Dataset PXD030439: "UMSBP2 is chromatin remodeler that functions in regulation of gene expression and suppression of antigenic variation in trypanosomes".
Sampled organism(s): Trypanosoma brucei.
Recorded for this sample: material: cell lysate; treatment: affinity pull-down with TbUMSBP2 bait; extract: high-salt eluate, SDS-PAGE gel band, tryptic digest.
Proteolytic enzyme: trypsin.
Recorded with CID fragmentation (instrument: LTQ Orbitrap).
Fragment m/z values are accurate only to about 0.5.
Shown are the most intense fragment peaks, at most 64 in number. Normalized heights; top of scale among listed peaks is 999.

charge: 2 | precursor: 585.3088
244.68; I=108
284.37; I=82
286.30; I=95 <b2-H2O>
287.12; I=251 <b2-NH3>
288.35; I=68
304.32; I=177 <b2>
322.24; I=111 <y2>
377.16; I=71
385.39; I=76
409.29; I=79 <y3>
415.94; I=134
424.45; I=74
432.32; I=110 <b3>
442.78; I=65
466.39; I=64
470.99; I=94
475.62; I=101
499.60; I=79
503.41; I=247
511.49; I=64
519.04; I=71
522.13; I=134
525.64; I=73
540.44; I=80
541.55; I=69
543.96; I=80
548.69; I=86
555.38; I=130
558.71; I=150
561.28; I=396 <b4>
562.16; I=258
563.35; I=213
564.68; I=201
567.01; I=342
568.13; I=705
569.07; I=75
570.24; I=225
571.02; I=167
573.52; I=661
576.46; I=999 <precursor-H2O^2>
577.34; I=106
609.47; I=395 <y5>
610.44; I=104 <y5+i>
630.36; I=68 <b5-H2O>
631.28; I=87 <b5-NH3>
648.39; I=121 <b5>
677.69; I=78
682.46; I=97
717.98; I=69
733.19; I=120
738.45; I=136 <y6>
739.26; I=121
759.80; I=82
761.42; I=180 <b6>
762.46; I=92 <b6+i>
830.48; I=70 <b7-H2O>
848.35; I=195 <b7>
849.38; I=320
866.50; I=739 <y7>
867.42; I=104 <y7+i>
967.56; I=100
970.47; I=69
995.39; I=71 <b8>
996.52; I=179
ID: FRQESLSFR
Estimated confidence: 0.99
Calculated mass: 1168.5989 Da | Precursor error: +3.5 ppm | Share of listed intensity explained: 42% | Cleavages seen: 7 of 8 | Taxon: Trypanosoma brucei